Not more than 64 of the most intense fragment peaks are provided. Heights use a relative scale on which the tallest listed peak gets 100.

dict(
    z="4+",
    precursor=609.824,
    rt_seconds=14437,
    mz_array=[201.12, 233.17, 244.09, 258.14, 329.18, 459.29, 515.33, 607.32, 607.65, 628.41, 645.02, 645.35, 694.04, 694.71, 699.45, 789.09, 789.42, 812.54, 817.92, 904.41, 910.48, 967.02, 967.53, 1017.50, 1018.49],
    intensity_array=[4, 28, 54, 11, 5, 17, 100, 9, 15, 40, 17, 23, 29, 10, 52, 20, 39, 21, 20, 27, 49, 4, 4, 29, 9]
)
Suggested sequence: AGDLFIGKEEASLRDIFDALQK
Estimated confidence: probable
Formula: C109H174N28O35
Monoisotopic mass: 2435.2696 Da
Intensity explained: 48%
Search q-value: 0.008
Protein: 2-oxoglutarate dehydrogenase E1 component (sucA, Q88FA9)
Species: Pseudomonas putida
Marked peaks:
  244.09 b(3)
  258.14 y(2)-NH3
  459.29 y(4)
  607.32 y(16)³⁺
  607.65 y(16)³⁺ M+1
  645.02 y(17)³⁺
  645.35 y(17)³⁺ M+1
  694.04 y(18)³⁺
  789.09 y(21)³⁺
  789.42 y(21)³⁺ M+1
  817.92 y(14)²⁺
  910.48 y(16)²⁺
  967.02 y(17)²⁺
Probably co-isolated: VAQQGAYDAIIALGAVIR (3+, m/z 610.35): y(5) 515.33, y(6) 628.41, y(7) 699.45, y(8) 812.54, b(9) 904.41, b(10) 1017.50

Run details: Sample origin: Pseudomonas putida KT2440. Experimental condition: strain: PaW85 (KT2440 isogenic); material: whole cells; genotype: rluA deletion; medium: M9 glucose + casamino acids; time: mid-log phase. Enzymatic digestion was performed using trypsin. Acquisition instrument: LTQ Orbitrap XL.